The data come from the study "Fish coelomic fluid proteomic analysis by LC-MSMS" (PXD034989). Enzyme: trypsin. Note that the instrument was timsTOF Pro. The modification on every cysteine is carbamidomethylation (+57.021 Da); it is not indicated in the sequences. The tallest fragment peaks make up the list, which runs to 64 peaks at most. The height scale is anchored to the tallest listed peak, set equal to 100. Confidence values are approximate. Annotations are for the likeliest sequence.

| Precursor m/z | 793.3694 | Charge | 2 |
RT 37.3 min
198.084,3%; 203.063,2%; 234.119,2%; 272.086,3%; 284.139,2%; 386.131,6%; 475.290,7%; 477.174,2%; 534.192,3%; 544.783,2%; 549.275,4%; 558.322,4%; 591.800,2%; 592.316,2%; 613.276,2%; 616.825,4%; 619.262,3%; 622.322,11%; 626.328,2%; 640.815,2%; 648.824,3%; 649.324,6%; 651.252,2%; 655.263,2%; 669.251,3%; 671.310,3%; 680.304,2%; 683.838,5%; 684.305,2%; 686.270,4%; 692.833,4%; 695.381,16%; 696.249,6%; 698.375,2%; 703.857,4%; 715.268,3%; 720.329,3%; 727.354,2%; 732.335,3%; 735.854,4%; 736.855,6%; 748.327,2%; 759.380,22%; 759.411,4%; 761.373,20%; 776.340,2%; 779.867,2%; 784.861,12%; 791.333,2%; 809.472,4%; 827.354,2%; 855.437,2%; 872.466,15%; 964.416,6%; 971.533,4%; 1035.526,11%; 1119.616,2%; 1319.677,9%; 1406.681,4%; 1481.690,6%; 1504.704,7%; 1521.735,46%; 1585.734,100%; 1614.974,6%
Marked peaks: 475.290 (y4) | 622.322 (y5 +M[Oxidation]) | 759.380 (y6 +H) | 872.466 (y7 +L) | 1035.526 (y8 +Y) | 591.800 (y9^2 +F) | 648.824 (y10^2 +N) | 735.854 (y12^2 +SS) | 203.063 (b2 +DS) | 827.354 (b7) | 964.416 (b8 +H) | 558.322 (y5-CH4SO) | 695.381 (y6-CH4SO) | 855.437 (y7-NH3) | 971.533 (y8-CH4SO) | 616.825 (y10-CH4SO^2) | 1319.677 (y11-CH4SO) | 703.857 (y12-CH4SO^2) | 272.086 (b3-H2O) | 386.131 (b4-H2O) | 655.263 (b11-NH3^2) | 761.373 (precursor-CH4SO^2) | 784.861 (precursor-NH3^2) | 1585.734 (precursor)
Peptide matches: {"DSSNFYLHM[Oxidation]SQLK": 0.99}
PTMs: oxidation on M9
Chemical formula: C69H104N18O23S
Error: +0.0 ppm
Bonds covered: 9 of 12
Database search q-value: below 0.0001
Precursor neutral mass: 1584.724 Da
Residues whose order the peaks leave open: S10-K13